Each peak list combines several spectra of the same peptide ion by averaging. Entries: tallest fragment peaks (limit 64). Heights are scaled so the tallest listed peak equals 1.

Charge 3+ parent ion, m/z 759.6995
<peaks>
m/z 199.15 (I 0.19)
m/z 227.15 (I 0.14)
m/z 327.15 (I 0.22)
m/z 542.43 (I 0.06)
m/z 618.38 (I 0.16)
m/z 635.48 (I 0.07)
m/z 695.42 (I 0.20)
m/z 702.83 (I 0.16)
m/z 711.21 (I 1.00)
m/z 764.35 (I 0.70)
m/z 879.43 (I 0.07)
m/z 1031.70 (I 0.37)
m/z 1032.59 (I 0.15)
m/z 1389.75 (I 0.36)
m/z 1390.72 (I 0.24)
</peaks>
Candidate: SKEASDAAKPESAQIGDGTGTEK
Chance of being right: 60%
Peak annotations: y8 = 764.35; y14 = 1389.75; y14(2+) = 695.42; y21(2+) = 1031.70; b6 = 618.38; b22(3+) = 711.21; b2-NH3 = 199.15; b3-H2O = 327.15; y14+i = 1390.72

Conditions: Sampled organism(s): Zea mays. Fragmentation by HCD. Fragment m/z values are accurate only to about 0.5.